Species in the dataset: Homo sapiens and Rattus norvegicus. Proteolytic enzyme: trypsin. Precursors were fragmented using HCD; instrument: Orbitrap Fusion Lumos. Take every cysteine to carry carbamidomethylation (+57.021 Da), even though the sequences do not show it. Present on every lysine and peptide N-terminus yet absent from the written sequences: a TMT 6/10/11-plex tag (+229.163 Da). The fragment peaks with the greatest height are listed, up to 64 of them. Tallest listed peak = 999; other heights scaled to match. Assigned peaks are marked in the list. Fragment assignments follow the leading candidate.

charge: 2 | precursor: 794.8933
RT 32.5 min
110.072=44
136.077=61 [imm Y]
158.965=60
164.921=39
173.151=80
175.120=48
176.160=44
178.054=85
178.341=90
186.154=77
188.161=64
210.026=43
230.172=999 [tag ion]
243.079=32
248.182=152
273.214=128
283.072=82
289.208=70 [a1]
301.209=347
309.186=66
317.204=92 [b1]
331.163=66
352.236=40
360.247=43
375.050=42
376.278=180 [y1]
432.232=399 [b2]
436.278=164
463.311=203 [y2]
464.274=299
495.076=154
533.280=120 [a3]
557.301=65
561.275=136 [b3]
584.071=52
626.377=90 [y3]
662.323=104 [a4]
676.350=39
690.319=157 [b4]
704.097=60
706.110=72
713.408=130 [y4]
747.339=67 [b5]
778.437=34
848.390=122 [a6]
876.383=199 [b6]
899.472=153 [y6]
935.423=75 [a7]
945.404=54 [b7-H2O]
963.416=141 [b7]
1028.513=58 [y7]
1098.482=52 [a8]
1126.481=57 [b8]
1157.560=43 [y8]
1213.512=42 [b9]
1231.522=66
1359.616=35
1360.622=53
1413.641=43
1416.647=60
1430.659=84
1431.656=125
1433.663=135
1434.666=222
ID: SDEEGESYSK (confidence 99%)
Mods: only the fixed ones
Share of listed intensity explained: 53%
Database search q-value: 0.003
Residues the ladder does not order: none